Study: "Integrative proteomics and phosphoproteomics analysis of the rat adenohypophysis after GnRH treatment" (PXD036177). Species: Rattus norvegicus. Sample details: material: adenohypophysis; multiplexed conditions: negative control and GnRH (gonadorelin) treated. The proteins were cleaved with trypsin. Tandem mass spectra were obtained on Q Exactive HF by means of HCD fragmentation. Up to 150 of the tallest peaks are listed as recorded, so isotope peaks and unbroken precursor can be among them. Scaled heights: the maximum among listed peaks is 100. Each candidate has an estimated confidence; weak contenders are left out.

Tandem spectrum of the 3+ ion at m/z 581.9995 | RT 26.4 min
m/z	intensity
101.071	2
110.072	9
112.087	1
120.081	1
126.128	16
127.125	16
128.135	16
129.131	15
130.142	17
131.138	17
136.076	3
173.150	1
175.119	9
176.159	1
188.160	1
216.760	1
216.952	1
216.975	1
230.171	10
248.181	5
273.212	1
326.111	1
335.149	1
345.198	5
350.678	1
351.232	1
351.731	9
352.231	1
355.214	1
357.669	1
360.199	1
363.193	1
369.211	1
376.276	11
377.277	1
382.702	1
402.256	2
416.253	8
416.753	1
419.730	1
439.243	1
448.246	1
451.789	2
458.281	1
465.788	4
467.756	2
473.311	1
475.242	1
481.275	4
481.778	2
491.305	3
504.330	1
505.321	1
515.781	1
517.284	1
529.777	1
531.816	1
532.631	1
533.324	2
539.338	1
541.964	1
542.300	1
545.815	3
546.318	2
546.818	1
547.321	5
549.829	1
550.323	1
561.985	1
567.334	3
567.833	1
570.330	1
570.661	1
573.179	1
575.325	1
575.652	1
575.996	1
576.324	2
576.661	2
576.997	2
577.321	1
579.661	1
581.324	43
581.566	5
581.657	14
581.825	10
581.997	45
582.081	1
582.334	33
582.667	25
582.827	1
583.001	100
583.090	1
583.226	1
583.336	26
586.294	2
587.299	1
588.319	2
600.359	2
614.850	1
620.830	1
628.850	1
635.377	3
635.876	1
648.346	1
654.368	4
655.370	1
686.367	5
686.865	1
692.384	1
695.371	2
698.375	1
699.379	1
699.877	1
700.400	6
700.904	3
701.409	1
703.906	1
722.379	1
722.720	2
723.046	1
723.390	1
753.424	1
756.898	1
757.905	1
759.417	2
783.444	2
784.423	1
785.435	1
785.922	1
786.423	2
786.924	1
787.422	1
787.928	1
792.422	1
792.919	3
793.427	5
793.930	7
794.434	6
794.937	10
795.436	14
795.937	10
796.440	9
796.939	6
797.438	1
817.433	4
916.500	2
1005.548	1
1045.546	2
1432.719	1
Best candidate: (tmt)-DPLIDK(tmt)EHYR (90%)
Modifications: a TMT 6/10/11-plex tag on the N-terminus and a TMT 6/10/11-plex tag on K6
Molecular formula: C73[13C]8H128N18[15N]2O22
Error: +2.6 ppm
Share of listed intensity explained: 38%
Bond coverage: 5 of 9
Precursor neutral mass: 1742.977 Da
Annotated peaks: 175.119 y1+, 475.242 y3+, 481.275 y5++, 700.400 y9++, 345.198 b1+, 783.444 b5+, 635.377 b7++, 703.906 b8++, 785.435 b9++, 575.996 precursor-H2O+++, 576.324 precursor-NH3+++, 581.997 precursor+++, 110.072 H immonium, 112.087 R-NH3 immonium, 136.076 Y immonium, 230.171 cleaved tag, 126.128 reporter ion, 127.125 reporter ion, 128.135 reporter ion, 129.131 reporter ion, 130.142 reporter ion, 131.138 reporter ion, 481.778 y5++ isotope, 576.661 precursor-NH3+++ isotope, 576.997 precursor-NH3+++ 2nd isotope, 582.334 precursor+++ isotope, 582.667 precursor+++ 2nd isotope, 635.876 b7++ isotope, 700.904 y9++ isotope, 701.409 y9++ 2nd isotope